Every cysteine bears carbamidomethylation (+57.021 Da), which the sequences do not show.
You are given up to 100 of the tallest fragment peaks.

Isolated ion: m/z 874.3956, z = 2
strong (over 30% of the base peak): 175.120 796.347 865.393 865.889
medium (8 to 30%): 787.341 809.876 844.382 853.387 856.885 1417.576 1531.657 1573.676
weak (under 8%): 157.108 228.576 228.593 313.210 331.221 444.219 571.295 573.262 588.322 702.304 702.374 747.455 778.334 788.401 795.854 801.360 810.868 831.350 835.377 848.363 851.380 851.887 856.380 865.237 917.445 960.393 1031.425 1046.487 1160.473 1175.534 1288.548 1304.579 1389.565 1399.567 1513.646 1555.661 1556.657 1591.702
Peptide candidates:
1. ESAREEEEAEQERR (confidence 0.99)
Elemental formula: C67H110N24O31 | Mass error: -0.1 ppm | Cleavages seen: 10 of 13 | From protein: Neurosecretory protein VGF (VGF, O15240) | Precursor neutral mass: 1746.777 Da
Annotated peaks:
157.108 → y1-H2O
175.120 → y1
313.210 → y2-H2O
331.221 → y2
444.219 → b4
571.295 → y4-NH3
573.262 → b5
588.322 → y4
702.304 → b6
778.334 → b13-H2O 2+
787.341 → b13 2+
788.401 → y6
801.360 → y13-NH3 2+
809.876 → y13 2+
831.350 → b7
865.393 → p-H2O 2+
865.889 → p-NH3 2+
917.445 → y7
960.393 → b8
1031.425 → b9
1046.487 → y8
1160.473 → b10
1175.534 → y9
1304.579 → y10
1399.567 → b12-H2O
1417.576 → b12
1555.661 → b13-H2O
1556.657 → b13-NH3
1573.676 → b13

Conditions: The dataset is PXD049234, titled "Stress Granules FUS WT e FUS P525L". The sample derives from Homo sapiens. Experimental condition: material: stress granule immunoprecipitate; genotype: FUS wild type; treatment: anti-GFP pull-down (GFP-G3BP1); stress: sodium arsenite 0.5 mM. Digested with trypsin. For these measurements the instrument was Orbitrap Exploris 480 and fragmentation was done by HCD.